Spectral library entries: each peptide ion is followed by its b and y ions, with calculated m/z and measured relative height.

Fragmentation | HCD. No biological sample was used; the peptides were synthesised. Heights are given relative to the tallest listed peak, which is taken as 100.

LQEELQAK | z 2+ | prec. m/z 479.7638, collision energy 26
147.113 2 y1
218.150 7 y2
242.150 46 b2
346.208 5 y3
371.193 4 b3
423.222 12 y7++
459.293 7 y4
500.235 3 b4
588.335 14 y5
717.378 100 y6
845.436 14 y7

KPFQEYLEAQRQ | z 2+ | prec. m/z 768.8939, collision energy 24
147.076 14 y1
226.155 32 b2
303.178 6 y2
373.223 8 b3
431.236 7 y3
501.282 4 b4
502.273 25 y4
582.786 2 y9++
630.325 14 b5
631.316 19 y5
656.320 6 y10++
695.859 37 b11++
704.846 100 y11++
744.400 18 y6
793.388 8 b6
906.472 6 b7
907.463 23 y7
1035.515 16 b8
1036.506 25 y8
1106.552 6 b9
1164.564 19 y9
1234.610 3 b10
1311.633 27 y10
1408.686 18 y11

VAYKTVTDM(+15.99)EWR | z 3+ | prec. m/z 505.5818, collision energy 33
171.113 47 b2
175.119 47 y1
361.198 60 y2
376.655 4 y5++
462.271 4 b4
490.241 40 y3
563.319 13 b5
591.285 46 y9++
637.276 34 y4
662.387 4 b6
672.816 18 y10++
708.335 31 y11++
752.303 31 y5
853.351 57 y6
952.419 44 y7
1053.467 100 y8

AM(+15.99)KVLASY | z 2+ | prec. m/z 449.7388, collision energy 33
182.081 100 y1
219.080 10 b2
269.113 47 y2
347.175 7 b3
359.202 3 b7++
446.243 13 b4
559.327 11 b5
630.364 7 b6
680.398 7 y6
717.396 8 b7

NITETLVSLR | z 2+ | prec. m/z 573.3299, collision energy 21
175.119 2 y1
228.134 42 b2
288.203 2 y2
329.182 6 b3
375.235 10 y3
458.225 3 b4
459.766 5 y8++
474.303 10 y4
516.308 2 y9++
559.272 3 b5
587.388 6 y5
672.356 3 b6
688.435 15 y6
771.425 3 b7
817.478 15 y7
918.525 100 y8